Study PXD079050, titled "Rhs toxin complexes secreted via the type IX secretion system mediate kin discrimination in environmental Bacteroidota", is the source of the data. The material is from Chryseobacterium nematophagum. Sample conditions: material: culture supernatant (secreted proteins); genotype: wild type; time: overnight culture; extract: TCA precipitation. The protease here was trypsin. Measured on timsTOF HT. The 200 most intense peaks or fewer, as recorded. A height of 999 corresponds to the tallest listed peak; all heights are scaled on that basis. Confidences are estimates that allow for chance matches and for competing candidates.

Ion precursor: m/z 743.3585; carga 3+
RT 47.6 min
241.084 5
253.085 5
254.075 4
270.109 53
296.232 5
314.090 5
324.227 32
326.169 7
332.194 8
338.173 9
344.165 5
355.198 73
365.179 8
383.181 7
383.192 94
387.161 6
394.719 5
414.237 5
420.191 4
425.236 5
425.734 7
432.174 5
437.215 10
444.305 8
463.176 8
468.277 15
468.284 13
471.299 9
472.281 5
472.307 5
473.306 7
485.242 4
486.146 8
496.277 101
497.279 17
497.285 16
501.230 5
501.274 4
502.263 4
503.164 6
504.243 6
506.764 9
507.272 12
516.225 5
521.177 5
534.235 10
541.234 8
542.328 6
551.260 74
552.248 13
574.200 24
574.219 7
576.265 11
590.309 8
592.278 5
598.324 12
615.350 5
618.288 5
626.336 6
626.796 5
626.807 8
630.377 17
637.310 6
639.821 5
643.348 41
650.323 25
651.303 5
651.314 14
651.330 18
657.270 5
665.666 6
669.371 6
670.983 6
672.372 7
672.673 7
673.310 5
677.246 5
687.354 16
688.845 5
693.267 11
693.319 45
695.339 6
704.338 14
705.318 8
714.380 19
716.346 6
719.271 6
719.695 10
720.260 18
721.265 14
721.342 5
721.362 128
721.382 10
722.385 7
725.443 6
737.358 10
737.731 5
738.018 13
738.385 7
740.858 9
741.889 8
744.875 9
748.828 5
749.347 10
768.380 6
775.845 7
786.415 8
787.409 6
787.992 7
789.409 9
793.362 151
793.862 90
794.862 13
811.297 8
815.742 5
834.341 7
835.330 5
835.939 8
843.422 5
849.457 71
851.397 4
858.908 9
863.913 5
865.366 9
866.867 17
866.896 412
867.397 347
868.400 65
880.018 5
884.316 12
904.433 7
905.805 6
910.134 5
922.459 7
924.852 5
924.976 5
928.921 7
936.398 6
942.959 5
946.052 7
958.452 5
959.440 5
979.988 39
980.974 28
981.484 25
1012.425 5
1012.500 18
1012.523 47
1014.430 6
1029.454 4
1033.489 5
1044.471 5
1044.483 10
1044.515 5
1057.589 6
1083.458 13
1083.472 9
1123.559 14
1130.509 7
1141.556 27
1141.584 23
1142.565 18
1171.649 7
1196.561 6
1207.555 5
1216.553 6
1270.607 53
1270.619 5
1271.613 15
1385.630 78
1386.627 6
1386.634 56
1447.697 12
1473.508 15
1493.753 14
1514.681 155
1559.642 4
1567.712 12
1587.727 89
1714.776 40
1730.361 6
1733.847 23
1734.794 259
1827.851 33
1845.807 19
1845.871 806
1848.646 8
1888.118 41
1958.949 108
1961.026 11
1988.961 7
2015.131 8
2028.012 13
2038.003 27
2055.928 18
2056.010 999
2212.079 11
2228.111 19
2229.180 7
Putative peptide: GDPIIFAEDEEYKAVNFDR (99%)
Chemical formula: C100H146N24O34
Backbone bonds with an ion: 15 of 18
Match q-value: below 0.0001
Precursor neutral mass: 2227.054 Da
Residues whose order the peaks leave open: G1-D2, F17-R19
Peak identities: {"270.11": "b(3)", "324.23": "internal-PII", "326.17": "internal-DPI", "332.19": "internal-IFA", "355.20": "a(4)", "365.18": "b(4)-H2O", "383.19": "b(4)", "420.19": "y(3)-NH3", "425.24": "y(7)(2+)", "437.22": "y(3)", "468.28": "a(5)", "471.30": "internal-PIIF", "496.28": "b(5)", "497.28": "b(5) M+1", "503.16": "internal-EDEE", "506.76": "y(8)(2+)", "534.24": "y(4)-NH3", "551.26": "y(4)", "615.35": "a(6)", "626.80": "y(10)-H2O(2+)", "643.35": "b(6)", "650.32": "y(5)", "651.33": "y(5) M+1", "693.32": "y(11)(2+)", "704.34": "y(6)-NH3", "714.38": "b(7)", "721.36": "y(6)", "737.36": "parent-H2O(3+)", "748.83": "y(12)-H2O(2+)", "793.36": "y(13)(2+)", "793.86": "y(13)(2+) M+1", "843.42": "b(8)", "849.46": "y(7)", "866.90": "y(14)(2+)", "867.40": "y(14)(2+) M+1", "958.45": "b(9)", "979.99": "y(16)(2+)", "1012.52": "y(8)", "1123.56": "y(9)-H2O", "1141.56": "y(9)", "1142.57": "y(9) M+1", "1216.55": "b(11)", "1270.61": "y(10)", "1271.61": "y(10) M+1", "1385.63": "y(11)", "1386.63": "y(11) M+1", "1386.63": "y(11) M+1", "1514.68": "y(12)", "1567.71": "y(13)-H2O", "1714.78": "y(14)-H2O", "1827.85": "y(15)-H2O", "1845.87": "y(15)", "1958.95": "y(16)", "2038.00": "y(17)-H2O", "2056.01": "y(17)"}